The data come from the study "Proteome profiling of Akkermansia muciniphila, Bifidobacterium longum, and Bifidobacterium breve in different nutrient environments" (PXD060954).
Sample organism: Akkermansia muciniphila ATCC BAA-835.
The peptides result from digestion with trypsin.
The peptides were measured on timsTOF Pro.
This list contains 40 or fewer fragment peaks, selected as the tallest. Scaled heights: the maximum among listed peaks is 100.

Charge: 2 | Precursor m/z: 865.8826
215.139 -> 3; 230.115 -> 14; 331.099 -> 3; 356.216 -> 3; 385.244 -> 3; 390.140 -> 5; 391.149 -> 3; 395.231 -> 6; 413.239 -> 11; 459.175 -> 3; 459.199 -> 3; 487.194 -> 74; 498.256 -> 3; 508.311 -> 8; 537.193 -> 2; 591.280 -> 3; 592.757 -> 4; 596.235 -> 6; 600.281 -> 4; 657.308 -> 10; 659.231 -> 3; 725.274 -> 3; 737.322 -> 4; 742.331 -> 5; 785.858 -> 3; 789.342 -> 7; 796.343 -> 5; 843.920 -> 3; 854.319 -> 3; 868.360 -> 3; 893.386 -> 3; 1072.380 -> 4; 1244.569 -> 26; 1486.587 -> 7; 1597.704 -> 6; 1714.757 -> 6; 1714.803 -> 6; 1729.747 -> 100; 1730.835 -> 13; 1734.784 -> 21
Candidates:
- GGTDGAHLSFMGLPC(+57.02)PN 0.99
Modifications: carbamidomethylation on C15
Calculated mass: 1729.7552 Da
Share of listed intensity explained: 38%
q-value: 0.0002
Source protein: Peptidase T (pepT, B2UNN9)
Protein positions: 356-372
Protein's organism: Akkermansia muciniphila
Observed mass: 1729.751 Da
Order taken from the database: G1-A6, L8-S9, F10-M11, P16-N17
Fragment ions: 230.115: y2; 390.140: y3; 487.194: y4; 600.281: y5; 657.308: y6; 459.175: b6; 596.235: b7; 796.343: b9; 1244.569: b13; 742.331: b15-H2O²⁺